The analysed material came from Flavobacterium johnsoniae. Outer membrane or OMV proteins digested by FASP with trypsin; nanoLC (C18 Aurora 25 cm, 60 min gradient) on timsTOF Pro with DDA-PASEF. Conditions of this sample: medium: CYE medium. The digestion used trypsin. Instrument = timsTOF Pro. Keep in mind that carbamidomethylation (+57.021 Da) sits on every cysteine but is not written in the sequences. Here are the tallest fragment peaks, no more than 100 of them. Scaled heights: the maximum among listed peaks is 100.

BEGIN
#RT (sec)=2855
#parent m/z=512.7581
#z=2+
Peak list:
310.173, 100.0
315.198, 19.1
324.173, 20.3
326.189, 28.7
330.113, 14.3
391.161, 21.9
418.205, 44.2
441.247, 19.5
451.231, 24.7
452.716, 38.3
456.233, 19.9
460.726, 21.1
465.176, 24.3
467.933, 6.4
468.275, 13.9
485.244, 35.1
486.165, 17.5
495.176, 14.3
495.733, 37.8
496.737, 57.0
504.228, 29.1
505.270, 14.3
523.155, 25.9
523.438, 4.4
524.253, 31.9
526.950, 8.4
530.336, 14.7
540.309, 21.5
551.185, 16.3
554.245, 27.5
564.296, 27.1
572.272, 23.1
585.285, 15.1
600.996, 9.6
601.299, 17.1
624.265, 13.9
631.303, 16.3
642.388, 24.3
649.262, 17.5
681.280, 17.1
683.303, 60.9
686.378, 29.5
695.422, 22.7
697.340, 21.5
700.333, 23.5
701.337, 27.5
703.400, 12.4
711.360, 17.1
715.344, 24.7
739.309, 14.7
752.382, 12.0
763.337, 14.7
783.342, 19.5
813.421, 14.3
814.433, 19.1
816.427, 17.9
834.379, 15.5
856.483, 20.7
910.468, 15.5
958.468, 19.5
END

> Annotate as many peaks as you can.
* 310.173 = y2 +YK
* 572.272 = y4 +FD
* 700.333 = y5 +Q
* 813.421 = y6 +L
* 910.468 = y7 +P
* 715.344 = b6
* 683.303 = y5-NH3
* 697.340 = b6-H2O
* 391.161 = internal-QFD
* 601.299 = internal-PLQFD

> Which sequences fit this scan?
NPLQFDYK (prob. 0.99)

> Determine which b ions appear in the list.
b6.